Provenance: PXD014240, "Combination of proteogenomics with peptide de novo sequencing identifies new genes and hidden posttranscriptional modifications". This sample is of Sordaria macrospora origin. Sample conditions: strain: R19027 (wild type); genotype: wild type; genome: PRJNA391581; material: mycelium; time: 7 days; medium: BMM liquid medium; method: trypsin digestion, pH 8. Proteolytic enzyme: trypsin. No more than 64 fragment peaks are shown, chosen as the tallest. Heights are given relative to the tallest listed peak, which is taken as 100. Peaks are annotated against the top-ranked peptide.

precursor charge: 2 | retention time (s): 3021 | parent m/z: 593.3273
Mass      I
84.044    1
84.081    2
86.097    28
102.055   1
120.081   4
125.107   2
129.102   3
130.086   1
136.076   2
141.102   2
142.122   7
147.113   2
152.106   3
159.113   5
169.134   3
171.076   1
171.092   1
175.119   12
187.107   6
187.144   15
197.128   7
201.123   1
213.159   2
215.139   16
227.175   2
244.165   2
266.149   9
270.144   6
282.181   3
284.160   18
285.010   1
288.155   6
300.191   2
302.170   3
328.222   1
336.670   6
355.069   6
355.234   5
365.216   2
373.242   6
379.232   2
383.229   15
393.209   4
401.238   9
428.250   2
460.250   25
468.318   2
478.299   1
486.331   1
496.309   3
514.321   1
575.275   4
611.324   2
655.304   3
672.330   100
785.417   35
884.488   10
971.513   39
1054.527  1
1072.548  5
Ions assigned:
175.119 y1 +R
460.250 y4 +GLD
575.275 y5 +D
672.330 y6 +P
336.670 y6^2
785.417 y7 +L
393.209 y7^2
884.488 y8 +V
971.513 y9 +S
1072.548 y10 +T
215.139 b2 +LT
302.170 b3 +S
401.238 b4 +V
514.321 b5 +L
655.304 y6-NH3
197.128 b2-H2O
284.160 b3-H2O
383.229 b4-H2O
496.309 b5-H2O
187.144 a2
373.242 a4
486.331 a5
159.113 internal-SV-CO
187.107 internal-SV
213.159 internal-VL
270.144 internal-TSV-H2O
282.181 internal-SVL-H2O
288.155 internal-TSV
300.191 internal-SVL
86.097 imm. L/I
Match: LTSVLPDGLDR (confidence 99%)
Elemental formula: C51H88N14O18
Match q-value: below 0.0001
Protein match: 2,2-dialkylglycine decarboxylase (SMACR_07315, A0A8S8ZDS0)
Species: Sordaria macrospora